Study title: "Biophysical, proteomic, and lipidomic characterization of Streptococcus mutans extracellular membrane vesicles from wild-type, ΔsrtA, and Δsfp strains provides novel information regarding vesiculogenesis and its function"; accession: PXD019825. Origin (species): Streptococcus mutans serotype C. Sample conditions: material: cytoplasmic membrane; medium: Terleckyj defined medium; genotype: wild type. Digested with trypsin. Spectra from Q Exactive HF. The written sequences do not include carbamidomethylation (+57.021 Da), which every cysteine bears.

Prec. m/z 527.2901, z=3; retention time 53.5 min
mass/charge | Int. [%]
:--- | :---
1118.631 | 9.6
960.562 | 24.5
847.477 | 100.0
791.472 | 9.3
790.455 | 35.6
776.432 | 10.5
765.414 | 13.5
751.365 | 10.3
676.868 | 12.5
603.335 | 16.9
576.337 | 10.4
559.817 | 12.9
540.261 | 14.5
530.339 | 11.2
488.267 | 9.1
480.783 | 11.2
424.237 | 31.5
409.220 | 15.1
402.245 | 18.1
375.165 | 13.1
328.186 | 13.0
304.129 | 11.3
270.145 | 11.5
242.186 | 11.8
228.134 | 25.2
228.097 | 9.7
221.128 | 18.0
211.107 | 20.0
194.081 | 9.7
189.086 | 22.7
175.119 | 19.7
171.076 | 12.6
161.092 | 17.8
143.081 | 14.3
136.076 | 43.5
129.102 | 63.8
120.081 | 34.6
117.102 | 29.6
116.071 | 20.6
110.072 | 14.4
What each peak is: 175.119 [y1 +R]; 402.245 [y4 +GGL]; 530.339 [y5 +K]; 790.455 [y7 +PY]; 847.477 [y8 +G]; 960.562 [y9 +I]; 480.783 [y9(2+)]; 1118.631 [y11 +SA]; 559.817 [y11(2+)]; 603.335 [y12(2+) +S]; 676.868 [y13(2+) +F]; 228.134 [b2 +VQ]; 211.107 [b2-NH3]; 120.081 [imm(F)]; 136.076 [imm(Y)]
Shortlist: {"VQFSSAIGPYKGGLR": "confident"}
Modifications: none
Elemental formula: C72H114N20O20
Theoretical neutral mass: 1578.8518 Da
Precursor error: -2.1 ppm
Protein match: Glutamate dehydrogenase (gdhA, A0AAX1K488)
Residues: 83-97
Order not shown by the fragments: V1-Q2, S5-A6, P9-Y10, G12-L14